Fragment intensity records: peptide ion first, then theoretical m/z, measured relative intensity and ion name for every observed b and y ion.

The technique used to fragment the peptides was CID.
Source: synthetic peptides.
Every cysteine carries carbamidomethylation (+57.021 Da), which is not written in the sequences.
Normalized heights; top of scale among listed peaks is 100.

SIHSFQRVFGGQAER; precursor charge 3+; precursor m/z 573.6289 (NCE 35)
(169.595 1) [b3++]
(175.119 5) [y1+]
(188.103 1) [y3++]
(201.123 6) [b2+]
(213.111 1) [b4++]
(252.132 1) [y4++]
(304.162 1) [y2+]
(309.154 1) [y6++]
(338.182 10) [b3+]
(350.674 1) [b6++]
(375.199 6) [y3+]
(382.688 1) [y7++]
(425.214 7) [b4+]
(428.725 23) [b7++]
(432.222 4) [y8++]
(478.259 10) [b8++]
(503.257 5) [y4+]
(510.273 9) [y9++]
(551.793 35) [b9++]
(560.279 7) [y5+]
(580.304 1) [b10++]
(608.815 3) [b11++]
(617.300 12) [y6+]
(647.836 17) [y11++]
(672.844 4) [b12++]
(691.352 100) [y12++]
(700.341 3) [b6+]
(708.363 2) [b13++]
(759.882 51) [y13++]
(764.369 14) [y7+]
(772.884 8) [b14++]
(816.424 4) [y14++]
(856.442 6) [b7+]
(863.437 5) [y8+]
(955.511 1) [b8+]
(1019.538 2) [y9+]
(1102.579 1) [b9+]
(1216.622 1) [b11+]

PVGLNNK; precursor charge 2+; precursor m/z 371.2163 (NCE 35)
(147.113 5) [y1+]
(197.128 22) [b2+]
(254.150 4) [b3+]
(261.156 1) [y2+]
(273.156 1) [y5++]
(375.199 1) [y3+]
(481.277 1) [b5+]
(488.283 5) [y4+]
(545.304 100) [y5+]
(595.320 2) [b6+]
(644.373 17) [y6+]

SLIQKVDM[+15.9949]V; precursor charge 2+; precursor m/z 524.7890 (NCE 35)
(201.123 25) [b2+]
(265.122 8) [y2+]
(304.160 1) [y5++]
(314.207 17) [b3+]
(368.189 1) [y6++]
(380.149 15) [y3+]
(424.731 100) [y7++]
(442.266 11) [b4+]
(466.250 69) [b8++]
(479.217 13) [y4+]
(481.273 4) [y8++]
(570.361 8) [b5+]
(607.312 24) [y5+]
(669.429 15) [b6+]
(735.371 55) [y6+]
(784.456 13) [b7+]
(848.455 48) [y7+]
(931.492 8) [b8+]

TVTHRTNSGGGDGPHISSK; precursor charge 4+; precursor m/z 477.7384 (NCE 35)
(147.113 1) [y1+]
(161.092 1) [y3++]
(191.111 1) [y5+++]
(199.115 1) [b5+++]
(201.123 4) [b2+]
(223.462 1) [y6+++]
(234.145 1) [y2+]
(242.470 1) [y7+++]
(286.164 4) [y5++]
(298.169 1) [b5++]
(299.819 1) [y9+++]
(299.823 1) [b8+++]
(302.171 1) [b3+]
(318.826 1) [y10+++]
(318.830 1) [b9+++]
(321.177 2) [y3+]
(334.690 1) [y6++]
(337.833 1) [y11+++]
(337.837 1) [b10+++]
(348.693 1) [b6++]
(356.844 1) [b11+++]
(363.201 38) [y7++]
(366.844 1) [y12+++]
(395.187 1) [b12+++]
(405.714 2) [b7++]
(414.194 1) [b13+++]
(420.714 1) [y8++]
(434.261 4) [y4+]
(439.230 1) [b4+]
(446.545 1) [b14+++]
(449.225 1) [y9++]
(449.230 1) [b8++]
(477.736 1) [y10++]
(477.741 1) [b9++]
(490.575 3) [y15+++]
(492.231 7) [b15+++]
(506.246 2) [y11++]
(506.252 2) [b10++]
(534.763 1) [b11++]
(536.261 14) [y16+++]
(549.762 2) [y12++]
(569.943 100) [y17+++]
(587.947 3) [b18+++]
(592.276 14) [b12++]
(595.331 1) [b5+]
(602.966 1) [y18+++]
(606.784 1) [y13++]
(620.787 1) [b13++]
(657.308 1) [y14++]
(668.373 3) [y6+]
(669.313 1) [b14++]
(696.379 1) [b6+]
(725.394 1) [y7+]
(735.358 1) [y15++]
(737.843 1) [b15++]
(794.385 1) [b16++]
(803.888 1) [y16++]
(810.422 1) [b7+]
(840.421 1) [y8+]
(881.417 1) [b18++]
(897.442 1) [y9+]
(897.454 1) [b8+]
(903.946 1) [y18++]
(954.464 1) [y10+]
(954.475 1) [b9+]
(1011.485 1) [y11+]
(1011.497 1) [b10+]
(1098.517 1) [y12+]